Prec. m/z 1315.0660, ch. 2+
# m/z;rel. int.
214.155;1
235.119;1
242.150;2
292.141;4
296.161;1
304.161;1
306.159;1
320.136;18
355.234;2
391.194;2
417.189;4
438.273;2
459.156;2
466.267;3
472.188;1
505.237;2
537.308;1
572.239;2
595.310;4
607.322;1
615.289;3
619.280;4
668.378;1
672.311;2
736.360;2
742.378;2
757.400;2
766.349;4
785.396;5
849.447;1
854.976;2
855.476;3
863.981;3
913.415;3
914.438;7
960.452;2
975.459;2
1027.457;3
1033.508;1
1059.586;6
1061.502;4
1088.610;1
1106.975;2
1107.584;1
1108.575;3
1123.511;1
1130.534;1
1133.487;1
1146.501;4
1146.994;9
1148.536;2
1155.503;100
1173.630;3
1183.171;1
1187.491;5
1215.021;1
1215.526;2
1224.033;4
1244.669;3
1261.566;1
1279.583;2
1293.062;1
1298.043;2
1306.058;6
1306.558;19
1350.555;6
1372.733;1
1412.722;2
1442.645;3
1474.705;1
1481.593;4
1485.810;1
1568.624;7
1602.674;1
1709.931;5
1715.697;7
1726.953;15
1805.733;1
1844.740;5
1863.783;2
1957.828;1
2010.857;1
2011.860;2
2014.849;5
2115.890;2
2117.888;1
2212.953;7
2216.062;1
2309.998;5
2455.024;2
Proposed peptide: [Gln->pyro-Glu]-QAHPPTGLEFSMYC[Carbamidomethyl]NFFNNSER
Assignment confidence: firm
PTMs: cyclisation to pyroglutamate on the N-terminus and carbamidomethylation on C14
Formula: C116H161N31O36S2
Monoisotopic mass: 2628.1162 Da
Share of listed intensity explained: 78%
From protein: Cleavage and polyadenylation specificity factor subunit 1 (CPSF1, Q10570)
Organism: Homo sapiens
Precursor neutral mass: 2628.117 Da
Fragment assignments: int. HP = 235.119; a3+ = 292.141; int. PPT = 296.161; y2+ = 304.161; int. AHP = 306.159; b3+ = 320.136; y3+ = 391.194; b4+ = 417.189; int. PPTGL = 466.267; y4+ = 505.237; int. PPTGLE = 595.310; b6+ = 615.289; y5+ = 619.280; b7+ = 672.311; a8+ = 757.400; y6+ = 766.349; b8+ = 785.396; y7+ = 913.415; b9+ = 914.438; y8+ = 1027.457; a10+ = 1033.508; b10+ = 1061.502; y18++ = 1106.975; b11-H2O+ = 1130.534; y19-H2O++ = 1146.501; y19-NH3++ = 1146.994; b11+ = 1148.536; y19++ = 1155.503; y9+ = 1187.491; y20-H2O++ = 1215.021; y20-NH3++ = 1215.526; y20++ = 1224.033; b12-H2O+ = 1261.566; b12+ = 1279.583; precursor-H2O++ = 1306.058; precursor-NH3++ = 1306.558; y10+ = 1350.555; b13+ = 1442.645; y11+ = 1481.593; y12+ = 1568.624; b14+ = 1602.674; y13+ = 1715.697; y14+ = 1844.740; b16+ = 1863.783; y15+ = 1957.828; b17+ = 2010.857; b17+ isotope = 2011.860; y16+ = 2014.849; y17+ = 2115.890; y18+ = 2212.953; y19+ = 2309.998; b21+ = 2455.024

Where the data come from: Organism of origin: Homo sapiens. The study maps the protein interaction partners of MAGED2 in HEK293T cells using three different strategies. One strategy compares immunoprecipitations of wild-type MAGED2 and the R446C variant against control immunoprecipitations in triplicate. Sample conditions: strain: HEK293T; material: cells; treatment: control immunoprecipitation. The protease here was trypsin. Fragmentation mode: HCD.